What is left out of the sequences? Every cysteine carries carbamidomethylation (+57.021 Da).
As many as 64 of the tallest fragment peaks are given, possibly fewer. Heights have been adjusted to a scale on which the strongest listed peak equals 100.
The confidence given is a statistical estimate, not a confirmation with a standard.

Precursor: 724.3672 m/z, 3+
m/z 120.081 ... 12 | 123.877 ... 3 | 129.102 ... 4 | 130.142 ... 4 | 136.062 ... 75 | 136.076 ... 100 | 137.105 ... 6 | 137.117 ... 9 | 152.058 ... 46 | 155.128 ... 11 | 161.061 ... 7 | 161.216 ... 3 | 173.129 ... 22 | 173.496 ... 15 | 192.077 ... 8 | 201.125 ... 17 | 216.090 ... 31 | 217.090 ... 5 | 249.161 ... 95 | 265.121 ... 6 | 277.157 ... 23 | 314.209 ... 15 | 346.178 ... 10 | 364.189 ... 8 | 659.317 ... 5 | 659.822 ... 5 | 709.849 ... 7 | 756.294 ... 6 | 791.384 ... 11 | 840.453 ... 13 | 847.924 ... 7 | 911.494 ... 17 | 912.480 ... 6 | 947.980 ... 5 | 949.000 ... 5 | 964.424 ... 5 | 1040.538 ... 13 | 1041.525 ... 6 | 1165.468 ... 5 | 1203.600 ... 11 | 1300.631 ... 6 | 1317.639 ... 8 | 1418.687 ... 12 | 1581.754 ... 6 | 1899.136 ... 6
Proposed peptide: YISLIYTNYEAGK[Label:13C(6)15N(2)]DDYVK[Label:13C(6)15N(2)]
Est. probability: 0.99
Lower-ranked matches: n/a
Molecular formula: C88[13C]12H147N17[15N]4O32
Monoisotopic mass: 2170.0805 Da
Mass error: -0.3 ppm
Protein: Glutathione S-transferase P (GSTP1, P09211)
Protein positions: 104-121
Protein's organism: Homo sapiens
Measured neutral mass: 2170.080 Da
Order not fixed by the main ion series: Y1-I2, G12-V17
Fragment annotation: 136.076 = Y immonium, 249.161 = a2, 277.157 = b2, 173.129 = internal IS-CO, 201.125 = internal IS, 911.494 = y8, 314.209 = internal ISL, 1040.538 = y9, 840.453 = y7, 1418.687 = y12, 791.384 = y13++, 155.128 = y1, 1203.600 = y10, 346.178 = b3-H2O, 137.117 = y1-H2O, 1317.639 = y11, 364.189 = b3, 847.924 = y14++, 709.849 = y12++, 1581.754 = y13, 1041.525 = y9 M+1, 265.121 = internal YT, 1300.631 = y11-NH3, 947.980 = y16++, 659.822 = y11++ M+1, 659.317 = y11++

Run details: The sample originates from Homo sapiens. Measurements were performed with Orbitrap Fusion as the instrument.